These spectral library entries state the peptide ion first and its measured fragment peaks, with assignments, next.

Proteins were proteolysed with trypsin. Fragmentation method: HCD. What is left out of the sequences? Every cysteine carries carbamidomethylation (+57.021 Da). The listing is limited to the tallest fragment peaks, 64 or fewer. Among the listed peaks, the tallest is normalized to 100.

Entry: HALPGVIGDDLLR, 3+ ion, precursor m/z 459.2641
110.071[24%] <imm H>
150.790[7%]
175.119[34%] <y1>
209.103[47%] <b2>
225.043[9%]
228.100[8%]
239.093[9%]
271.178[9%] <y2-NH3>
288.199[8%] <y2>
299.063[9%]
304.176[37%] <b3-H2O>
322.190[41%] <b3>
401.287[26%] <y3>
462.243[13%]
476.261[38%] <b5>
516.312[40%] <y4>
547.340[10%]
575.329[54%] <b6>
631.341[8%] <y5>
688.363[100%] <y6>
801.440[14%] <y7>
1334.266[8%]
Probability: 99%

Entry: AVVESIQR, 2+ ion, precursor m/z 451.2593
72.082[87%] <imm V>
86.097[4%] <imm L/I>
101.072[1%] <imm Q>
102.056[2%] <imm E>
143.118[100%] <a2>
158.093[2%] <y1-NH3>
171.113[52%] <b2>
171.148[6%] <VV-CO internal>
173.129[2%] <SI-CO internal>
175.119[18%] <y1>
199.146[3%] <VV internal>
201.124[20%] <SI internal>
225.160[4%]
229.119[13%] <VE internal>
242.151[2%] <IQ internal>
268.141[2%]
269.123[3%]
270.181[5%] <b3>
286.151[12%] <y2-NH3>
298.141[2%] <VES-H2O internal>
303.178[6%] <y2>
312.156[2%]
316.151[4%] <VES internal>
329.183[2%] <SIQ internal>
399.233[2%] <y3-NH3>
411.224[2%]
416.262[6%] <y3>
486.270[2%] <y4-NH3>
503.295[47%] <y4>
614.326[6%] <y5-H2O>
615.319[2%]
632.338[38%] <y5>
713.397[1%] <y6-H2O>
714.393[2%]
731.407[44%] <y6>
Probability: 99%

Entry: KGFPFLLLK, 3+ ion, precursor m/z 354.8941
84.082[25%] <imm K-NH3>
86.097[100%] <imm L/I>
91.058[33%]
107.050[4%]
129.103[21%] <y1-H2O>
130.087[22%] <y1-NH3>
136.076[19%]
147.113[49%] <y1>
173.129[11%]
199.181[19%] <LL-CO internal>
201.123[3%]
222.924[3%]
222.945[4%]
227.175[10%] <LL internal>
231.646[3%]
253.166[13%]
260.198[30%] <y2>
270.193[3%]
285.010[61%]
303.020[8%]
327.213[3%]
349.198[13%]
358.810[2%]
373.081[4%]
373.283[15%] <y3>
462.286[16%]
490.277[9%]
549.319[14%] <a5>
559.297[13%] <b5-H2O>
577.313[19%] <b5>
662.398[9%]
690.393[8%] <b6>
Probability: 90%

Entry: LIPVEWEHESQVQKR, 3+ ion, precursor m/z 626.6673
159.092[9%] <imm W>
169.134[100%] <PV-CO internal>
175.120[35%] <y1>
197.128[35%] <PV internal>
199.181[74%] <a2>
227.176[22%] <b2>
303.214[6%] <y2>
326.172[42%] <PVE internal>
431.271[10%] <y3>
530.345[8%] <y4>
641.294[11%] <PVEWE internal>
658.400[7%] <y5>
745.433[45%] <y6>
826.414[11%] <y13++>
874.466[35%] <y7>
1011.539[54%] <y8>
1140.566[19%] <y9>
1326.662[12%] <y10>
Probability: 99%

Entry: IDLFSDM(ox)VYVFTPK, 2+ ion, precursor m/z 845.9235
120.081[52%] <imm F>
129.121[12%]
136.075[13%] <imm Y>
201.124[58%] <a2>
229.118[100%] <b2>
233.165[18%]
244.166[75%] <y2>
342.203[42%] <b3>
345.214[22%] <y3>
492.283[13%] <y4>
754.414[19%] <y6>
1138.577[23%] <y10-CH4SO>
1202.572[14%] <y10>
1203.574[20%] <y10 isotope>
1345.341[30%]
Probability: 99%